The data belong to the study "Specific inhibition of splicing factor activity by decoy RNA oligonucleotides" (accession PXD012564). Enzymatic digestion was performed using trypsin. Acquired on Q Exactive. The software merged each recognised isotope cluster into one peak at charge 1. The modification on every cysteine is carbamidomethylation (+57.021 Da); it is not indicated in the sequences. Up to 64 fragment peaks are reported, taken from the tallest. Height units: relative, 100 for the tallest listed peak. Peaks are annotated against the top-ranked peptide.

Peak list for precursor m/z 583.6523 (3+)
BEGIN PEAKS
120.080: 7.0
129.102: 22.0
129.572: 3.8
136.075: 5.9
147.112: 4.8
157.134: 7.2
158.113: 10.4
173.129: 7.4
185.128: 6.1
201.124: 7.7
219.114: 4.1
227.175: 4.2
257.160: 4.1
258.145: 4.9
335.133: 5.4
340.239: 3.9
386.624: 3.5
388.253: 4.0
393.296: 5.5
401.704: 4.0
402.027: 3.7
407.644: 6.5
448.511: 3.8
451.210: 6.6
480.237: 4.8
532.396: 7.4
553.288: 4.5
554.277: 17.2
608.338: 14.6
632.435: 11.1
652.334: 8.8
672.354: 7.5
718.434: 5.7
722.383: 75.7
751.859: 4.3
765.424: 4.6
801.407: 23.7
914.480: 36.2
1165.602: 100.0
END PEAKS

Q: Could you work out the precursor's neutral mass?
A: The calculation (m/z − 1.00728) × 3 returns 1747.935 Da.

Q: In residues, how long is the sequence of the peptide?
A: Residues: 15.

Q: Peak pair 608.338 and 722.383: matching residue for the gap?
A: Peak-to-peak difference 114.045; matches asparagine (N), residue mass 114.043.

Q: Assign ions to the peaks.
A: 129.102 = y1-H2O+, 136.075 = Y immonium, 147.112 = y1+, 257.160 = y2-H2O+, 258.145 = y2-NH3+, 335.133 = internal NGY, 388.253 = y3+, 608.338 = y5+, 672.354 = b6+, 722.383 = y6+, 914.480 = b8+

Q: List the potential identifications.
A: TKEEALELINGYIQK
Conf.: 0.99
Not ruled out: none found

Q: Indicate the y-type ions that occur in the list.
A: y1, y3, y5 and y6.

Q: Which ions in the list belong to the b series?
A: b6 and b8.